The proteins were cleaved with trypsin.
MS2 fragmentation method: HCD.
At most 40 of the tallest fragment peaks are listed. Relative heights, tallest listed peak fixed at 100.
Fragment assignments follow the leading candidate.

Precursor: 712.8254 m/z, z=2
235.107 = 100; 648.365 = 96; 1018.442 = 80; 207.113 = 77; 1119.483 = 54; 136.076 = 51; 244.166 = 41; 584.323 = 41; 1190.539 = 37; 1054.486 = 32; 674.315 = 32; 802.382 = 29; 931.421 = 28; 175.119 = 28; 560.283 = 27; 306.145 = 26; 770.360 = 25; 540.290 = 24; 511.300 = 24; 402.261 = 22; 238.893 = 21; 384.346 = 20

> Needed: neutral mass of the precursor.
Result 1423.636 Da; calc: (m/z − 1.00728) × 2.

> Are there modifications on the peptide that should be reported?
None to report.

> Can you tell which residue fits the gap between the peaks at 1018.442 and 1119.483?
Delta = 101.041; match: threonine (T) (residue mass 101.048).

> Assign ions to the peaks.
235.107 is b2; 1018.442 is y9; 207.113 is a2; 1119.483 is y10; 136.076 is Y immonium; 1190.539 is y11; 674.315 is y6; 802.382 is y7; 931.421 is y8; 175.119 is y1; 560.283 is y5; 306.145 is b3

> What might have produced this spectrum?
1) AYATSEQNGVNDR, almost certain, 99%

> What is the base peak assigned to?
The peak at m/z 235.107 comes from b2, that is, the first 2 residues (AY), charge 1+.